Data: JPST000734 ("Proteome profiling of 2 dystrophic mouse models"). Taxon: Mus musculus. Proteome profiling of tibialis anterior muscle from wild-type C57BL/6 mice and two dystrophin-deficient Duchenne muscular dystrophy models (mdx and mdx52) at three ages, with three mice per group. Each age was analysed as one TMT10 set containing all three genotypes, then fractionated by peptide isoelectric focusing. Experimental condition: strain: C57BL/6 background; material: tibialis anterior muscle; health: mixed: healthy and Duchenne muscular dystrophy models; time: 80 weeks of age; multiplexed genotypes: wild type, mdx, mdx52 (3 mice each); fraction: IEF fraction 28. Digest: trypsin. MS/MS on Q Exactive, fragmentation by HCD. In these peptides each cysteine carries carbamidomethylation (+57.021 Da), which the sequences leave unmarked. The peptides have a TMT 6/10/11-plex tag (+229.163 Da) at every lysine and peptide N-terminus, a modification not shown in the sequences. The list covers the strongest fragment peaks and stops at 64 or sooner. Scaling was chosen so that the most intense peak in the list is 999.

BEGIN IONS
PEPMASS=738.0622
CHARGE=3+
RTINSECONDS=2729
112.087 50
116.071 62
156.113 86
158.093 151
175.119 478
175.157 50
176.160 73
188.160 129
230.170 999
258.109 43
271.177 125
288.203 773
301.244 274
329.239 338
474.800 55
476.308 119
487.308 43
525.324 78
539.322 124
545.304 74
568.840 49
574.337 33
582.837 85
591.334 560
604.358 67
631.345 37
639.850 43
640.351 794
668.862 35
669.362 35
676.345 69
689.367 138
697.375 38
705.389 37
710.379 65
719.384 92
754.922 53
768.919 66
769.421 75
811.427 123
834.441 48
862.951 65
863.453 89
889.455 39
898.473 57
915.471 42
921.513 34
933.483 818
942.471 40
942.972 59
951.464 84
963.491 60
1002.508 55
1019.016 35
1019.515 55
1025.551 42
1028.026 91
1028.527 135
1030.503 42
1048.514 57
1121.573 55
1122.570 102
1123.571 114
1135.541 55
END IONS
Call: VFDKESN(+0.98)GTVMGAELR, confident
Mods: deamidation on N7
Calculated mass: 2211.1611 Da
Share of listed intensity explained: 81%
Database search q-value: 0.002
Taxon: Mus musculus
Observed mass: 2211.165 Da
Residues whose order the peaks leave open: none
Labelled peaks: intact tag (230.170), y9 (933.483), b7²⁺ (640.351), y2 (288.203), b3 (591.334), y1 (175.119), b1 (329.239), a1 (301.244), y1-NH3 (158.093), int DKES (689.367), y2-NH3 (271.177), b5²⁺ (539.322), y13²⁺ (811.427), b2 (476.308), b9²⁺ (719.384), b12²⁺ iso1 (863.453), b6²⁺ (582.837), b10²⁺ iso1 (769.421), y5 (545.304), y6 (676.345), b10²⁺ (768.919), b12²⁺ (862.951), b9-H2O²⁺ (710.379), y15²⁺ iso1 (942.972), y10 (1048.514), b13²⁺ (898.473), y11 (1135.541), b4²⁺ (474.800), immonium R-NH3 (112.087), b11²⁺ (834.441), int KE (487.308), int GAE (258.109), y10-H2O (1030.503), y9-H2O (915.471), y15²⁺ (942.471), b7-H2O²⁺ (631.345), b8²⁺ iso1 (669.362), b8²⁺ (668.862), int KES (574.337)